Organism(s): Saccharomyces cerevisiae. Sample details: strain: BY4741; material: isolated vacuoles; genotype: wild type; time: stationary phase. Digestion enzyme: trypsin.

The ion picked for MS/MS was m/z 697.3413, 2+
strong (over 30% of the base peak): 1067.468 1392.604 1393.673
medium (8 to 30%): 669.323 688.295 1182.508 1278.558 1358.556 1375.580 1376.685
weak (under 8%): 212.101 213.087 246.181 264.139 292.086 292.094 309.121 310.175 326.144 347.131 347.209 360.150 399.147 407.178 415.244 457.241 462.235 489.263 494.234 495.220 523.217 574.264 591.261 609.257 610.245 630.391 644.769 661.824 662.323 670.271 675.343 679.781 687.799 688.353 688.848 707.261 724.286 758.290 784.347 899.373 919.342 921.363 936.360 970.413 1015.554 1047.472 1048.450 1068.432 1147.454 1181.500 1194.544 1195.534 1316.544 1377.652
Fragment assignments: 1393.673 is parent+, 675.343 is y5+, 347.209 is b3+, 662.323 is y10++ 13C, 462.235 is b4+, 661.824 is y10++, 489.263 is y4+, 246.181 is y2+, 1047.472 is y8+, 1194.544 is y9+
Interpretation: AKFDQEWNEVK
Conf.: 90%
Modifications: none
Theoretical neutral mass: 1392.6674 Da
Error: +0.5 ppm
Matched intensity: 27%
Backbone bonds with an ion: 7 of 10
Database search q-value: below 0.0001
From protein: Tricalbin-1 (TCB1, Q12466)
Location: 829-839
Measured neutral mass: 1392.668 Da
Residues the ladder does not order: Q5-E6, N8-E9, V10-K11